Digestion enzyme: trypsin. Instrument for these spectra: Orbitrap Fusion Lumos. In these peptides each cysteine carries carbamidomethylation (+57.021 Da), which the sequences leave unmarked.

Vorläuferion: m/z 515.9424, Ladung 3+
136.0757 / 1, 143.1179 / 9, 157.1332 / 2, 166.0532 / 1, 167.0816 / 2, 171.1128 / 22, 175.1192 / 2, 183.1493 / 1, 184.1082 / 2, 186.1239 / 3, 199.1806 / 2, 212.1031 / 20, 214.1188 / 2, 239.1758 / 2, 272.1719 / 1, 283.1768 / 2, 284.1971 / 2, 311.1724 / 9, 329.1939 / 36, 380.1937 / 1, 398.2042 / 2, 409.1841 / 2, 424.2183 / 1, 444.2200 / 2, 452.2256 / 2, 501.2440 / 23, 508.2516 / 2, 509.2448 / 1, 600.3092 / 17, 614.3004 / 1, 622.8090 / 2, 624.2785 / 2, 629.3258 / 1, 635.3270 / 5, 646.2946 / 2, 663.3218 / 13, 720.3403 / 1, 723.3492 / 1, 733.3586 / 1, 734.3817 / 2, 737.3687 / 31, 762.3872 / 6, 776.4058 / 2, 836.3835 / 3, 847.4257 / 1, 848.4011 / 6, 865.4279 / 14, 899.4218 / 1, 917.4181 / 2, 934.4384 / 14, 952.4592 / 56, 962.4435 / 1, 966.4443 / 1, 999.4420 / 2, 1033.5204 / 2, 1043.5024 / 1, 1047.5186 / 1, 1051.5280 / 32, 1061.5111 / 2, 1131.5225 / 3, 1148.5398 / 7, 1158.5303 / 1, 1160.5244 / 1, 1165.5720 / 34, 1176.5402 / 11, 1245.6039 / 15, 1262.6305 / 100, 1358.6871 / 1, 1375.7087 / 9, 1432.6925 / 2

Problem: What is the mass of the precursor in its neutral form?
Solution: Evaluating 3 × (m/z − 1.00728) gives 1544.805 Da.

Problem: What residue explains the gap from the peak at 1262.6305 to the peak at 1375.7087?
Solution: Here the gap is 113.0782, a match for leucine or isoleucine (L/I) with its residue mass of 113.0841.

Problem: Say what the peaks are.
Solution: 175.12: y1 +R; 272.17: y2 +P; 329.19: y3 +G; 444.22: y4 +D; 501.24: y5 +G; 600.31: y6 +V; 737.37: y7 +H; 865.43: y8 +Q; 952.46: y9 +S; 1051.53: y10 +V; 1165.57: y11 +N; 1262.63: y12 +P; 1375.71: y13 +L; 171.11: b2 +VA; 284.20: b3 +L; 720.34: y7-NH3; 847.43: y8-H2O; 848.40: y8-NH3; 1033.52: y10-H2O; 1148.54: y11-NH3; 1245.60: y12-NH3; 622.81: y12-H2O++; 1358.69: y13-NH3; 143.12: a2; 184.11: int(PN-CO); 186.12: int(NV-CO); 212.10: int(PN); 214.12: int(NV); 311.17: int(PNV); 398.20: int(PNVS); 409.18: int(HVGD); 452.23: int(VSQH); 663.32: int(PNVSQH)

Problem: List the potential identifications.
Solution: VALPNVSQHVGDGPR
Reliability: 99%
Other contenders: none